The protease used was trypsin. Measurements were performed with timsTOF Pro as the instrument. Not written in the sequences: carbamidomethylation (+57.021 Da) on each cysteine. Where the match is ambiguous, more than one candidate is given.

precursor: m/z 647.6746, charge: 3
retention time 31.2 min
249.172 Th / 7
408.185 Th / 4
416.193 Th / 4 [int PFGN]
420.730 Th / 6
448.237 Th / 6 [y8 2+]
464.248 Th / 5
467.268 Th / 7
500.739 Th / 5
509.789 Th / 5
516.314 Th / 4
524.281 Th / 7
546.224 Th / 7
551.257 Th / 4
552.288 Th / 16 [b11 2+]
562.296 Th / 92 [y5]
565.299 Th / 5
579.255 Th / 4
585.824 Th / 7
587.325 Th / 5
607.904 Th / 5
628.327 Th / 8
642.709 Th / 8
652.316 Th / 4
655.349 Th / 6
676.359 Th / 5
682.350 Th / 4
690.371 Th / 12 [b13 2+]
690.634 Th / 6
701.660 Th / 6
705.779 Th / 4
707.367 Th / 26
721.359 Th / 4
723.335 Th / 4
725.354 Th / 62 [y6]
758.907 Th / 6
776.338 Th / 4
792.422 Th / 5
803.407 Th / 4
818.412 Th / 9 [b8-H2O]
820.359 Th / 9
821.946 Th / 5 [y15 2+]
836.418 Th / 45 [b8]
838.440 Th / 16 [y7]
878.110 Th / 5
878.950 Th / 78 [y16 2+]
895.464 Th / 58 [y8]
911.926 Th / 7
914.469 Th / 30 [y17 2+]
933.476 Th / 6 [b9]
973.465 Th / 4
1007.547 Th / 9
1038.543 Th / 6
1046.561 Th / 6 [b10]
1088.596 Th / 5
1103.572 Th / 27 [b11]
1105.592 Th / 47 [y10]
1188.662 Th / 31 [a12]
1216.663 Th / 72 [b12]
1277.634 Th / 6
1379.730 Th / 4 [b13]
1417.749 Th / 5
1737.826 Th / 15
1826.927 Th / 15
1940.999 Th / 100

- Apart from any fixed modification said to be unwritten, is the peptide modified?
  Negative.

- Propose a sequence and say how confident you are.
  #1 IANEVHATPLGLYPFGNK (confidence 0.99)

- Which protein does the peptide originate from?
  Aldehyde dehydrogenase (PDIGIT_LOCUS15357, A0A9W4XS15), residues 367 to 384.

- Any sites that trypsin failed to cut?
  Zero missed sites.

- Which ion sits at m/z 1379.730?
  That's b13 at m/z 1379.730, in other words the first 13 residues (IANEVHATPLGLY), charge 1+.

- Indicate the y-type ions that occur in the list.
  y5, y6, y7, y8, y10, y15, y16 and y17.